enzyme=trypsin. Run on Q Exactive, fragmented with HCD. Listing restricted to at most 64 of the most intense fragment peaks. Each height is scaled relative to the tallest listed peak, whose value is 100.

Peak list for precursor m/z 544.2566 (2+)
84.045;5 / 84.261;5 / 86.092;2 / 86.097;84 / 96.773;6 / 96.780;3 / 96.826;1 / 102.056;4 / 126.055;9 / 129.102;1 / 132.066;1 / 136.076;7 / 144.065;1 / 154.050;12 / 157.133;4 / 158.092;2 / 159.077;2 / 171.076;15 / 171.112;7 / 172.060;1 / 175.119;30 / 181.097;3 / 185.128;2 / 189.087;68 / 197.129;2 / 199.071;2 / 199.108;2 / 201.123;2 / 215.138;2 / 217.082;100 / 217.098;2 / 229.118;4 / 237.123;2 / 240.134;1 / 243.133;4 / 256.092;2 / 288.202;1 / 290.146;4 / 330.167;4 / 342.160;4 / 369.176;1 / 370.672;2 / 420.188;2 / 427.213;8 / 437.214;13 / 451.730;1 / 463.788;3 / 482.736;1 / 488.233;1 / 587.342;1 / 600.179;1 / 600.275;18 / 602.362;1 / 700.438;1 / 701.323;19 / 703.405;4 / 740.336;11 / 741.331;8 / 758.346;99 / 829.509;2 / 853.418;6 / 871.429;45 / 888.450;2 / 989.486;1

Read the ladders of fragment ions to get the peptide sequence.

Precursor (2+) at m/z 544.2566: neutral mass 1086.499 Da.

y ladder as read from the C-terminus, with water plus a proton (19.018) as the base:
y1 175.119: +156.101 = R
y2 290.146: +115.027 = D
y3 437.214: +147.068 = F
y4 600.275: +163.061 = Y
y5 701.323: +101.048 = T
y6 758.346: +57.023 = G
y7 871.429: +113.083 = L/I
From the last y ion up to MH+: 216.08 = a gap consistent with C + L/I, or D + T, or E + S

b series, reading in from the N-terminus, initial value a proton (1.007):
b2 217.082: +216.075 = a gap consistent with C + L/I, or D + T, or E + S
b3 330.167: +113.085 = L/I
b5 488.233: +158.066 = a gap consistent with A + S, or G + T

These singly charged ions give only part of the sequence: [216.075 Da]LGTYFDR. Each L may be isoleucine.

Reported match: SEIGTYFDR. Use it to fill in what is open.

216.075 = SE (calculated 216.075)
Total: 1086.498 Da calculated, 1086.499 Da from the precursor.

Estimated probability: 99%
Assignments: [(217.082, "b2"), (758.346, "y6"), (86.097, "L/I immonium"), (189.087, "a2"), (871.429, "y7"), (175.119, "y1"), (701.323, "y5"), (600.275, "y4"), (437.214, "y3"), (740.336, "y6-H2O"), (427.213, "y7-H2O++"), (741.331, "y6-H2O 13C"), (136.076, "Y immonium"), (171.112, "int. IG"), (853.418, "y7-H2O"), (84.045, "E-H2O immonium"), (290.146, "y2"), (243.133, "int. EI"), (102.056, "E immonium"), (330.167, "b3"), (342.160, "y5-H2O++"), (199.071, "b2-H2O"), (370.672, "y6-H2O++"), (215.138, "int. EI-CO"), (158.092, "y1-NH3"), (420.188, "y3-NH3"), (159.077, "int. GT"), (488.233, "b5"), (369.176, "b4-H2O")]